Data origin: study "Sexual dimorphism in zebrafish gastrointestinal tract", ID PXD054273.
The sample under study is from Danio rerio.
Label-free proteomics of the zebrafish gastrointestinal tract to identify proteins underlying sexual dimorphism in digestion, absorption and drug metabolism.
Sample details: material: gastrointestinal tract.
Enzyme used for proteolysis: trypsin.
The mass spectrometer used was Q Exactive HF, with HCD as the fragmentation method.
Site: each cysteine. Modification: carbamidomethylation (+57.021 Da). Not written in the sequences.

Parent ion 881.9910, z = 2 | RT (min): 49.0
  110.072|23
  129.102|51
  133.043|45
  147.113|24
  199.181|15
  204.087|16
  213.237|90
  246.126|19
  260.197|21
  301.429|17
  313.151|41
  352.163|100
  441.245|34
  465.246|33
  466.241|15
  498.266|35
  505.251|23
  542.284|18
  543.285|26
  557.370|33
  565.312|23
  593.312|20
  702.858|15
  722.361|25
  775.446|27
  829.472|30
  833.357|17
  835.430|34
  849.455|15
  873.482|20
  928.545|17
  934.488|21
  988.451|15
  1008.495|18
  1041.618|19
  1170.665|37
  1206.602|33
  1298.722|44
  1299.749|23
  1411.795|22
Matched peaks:
- y1 +K, 147.113
- y2 +I, 260.197
- y5 +PTV, 557.370
- y8 +TGN, 829.472
- y9 +V, 928.545
- y10 +I, 1041.618
- y11 +E, 1170.665
- y12 +Q, 1298.722
- y13 +I, 1411.795
- b3 +VDH, 352.163
- b4 +I, 465.246
- b5 +Q, 593.312
- b6 +E, 722.361
- b7 +I, 835.430
- b8 +V, 934.488
- b11 +TGN, 1206.602
- b13++ +PT, 702.858
- y1-H2O, 129.102
- a5, 565.312
- prec-NH3++, 873.482
- int NPT, 313.151
- Imm-H, 110.072
Peptide candidates: {"VDHIQEIVTGNPTVIK": 0.99}
Modified residues: none
Monoisotopic mass: 1761.9625 Da
Explained intensity: 60%
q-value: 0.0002